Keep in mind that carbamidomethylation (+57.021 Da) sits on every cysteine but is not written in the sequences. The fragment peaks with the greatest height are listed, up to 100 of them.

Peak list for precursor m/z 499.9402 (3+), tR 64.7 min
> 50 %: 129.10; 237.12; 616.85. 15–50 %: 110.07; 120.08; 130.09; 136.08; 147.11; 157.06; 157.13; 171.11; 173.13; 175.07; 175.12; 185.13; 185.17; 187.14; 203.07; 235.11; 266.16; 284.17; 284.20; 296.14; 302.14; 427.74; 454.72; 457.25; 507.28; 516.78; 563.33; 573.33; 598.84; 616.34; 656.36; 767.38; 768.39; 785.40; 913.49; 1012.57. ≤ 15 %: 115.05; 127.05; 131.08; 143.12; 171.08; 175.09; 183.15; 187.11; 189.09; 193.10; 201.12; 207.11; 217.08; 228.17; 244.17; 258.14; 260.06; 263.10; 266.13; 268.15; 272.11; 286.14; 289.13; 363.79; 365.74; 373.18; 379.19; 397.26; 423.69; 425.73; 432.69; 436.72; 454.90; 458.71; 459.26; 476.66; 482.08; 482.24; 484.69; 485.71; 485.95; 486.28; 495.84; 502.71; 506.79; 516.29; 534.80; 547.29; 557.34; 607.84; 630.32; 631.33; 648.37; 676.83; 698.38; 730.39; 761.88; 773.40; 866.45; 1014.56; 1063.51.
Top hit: SDVAIVKEGW[Oxidation]LHK - 0.75; else something unlisted - 0.25
Peaks accounted for:
* 110.07 = imm(H)
* 129.10 = y1-H2O
* 130.09 = y1-NH3
* 147.11 = y1
* 175.07 = a2
* 203.07 = b2
* 266.16 = y2-H2O
* 284.17 = y2
* 284.20 = int. VAI
* 286.14 = int. DVA
* 302.14 = b3
* 373.18 = b4
* 397.26 = y3
* 457.25 = y7^2
* 506.79 = y8^2
* 563.33 = y9^2
* 598.84 = y10^2
* 607.84 = b11^2
* 648.37 = y11^2
* 656.36 = y5
* 767.38 = y6-H2O
* 785.40 = y6
* 913.49 = y7
* 1012.57 = y8

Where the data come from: Biological source: Homo sapiens. Enzyme: trypsin. Acquired on Orbitrap Fusion Lumos with HCD.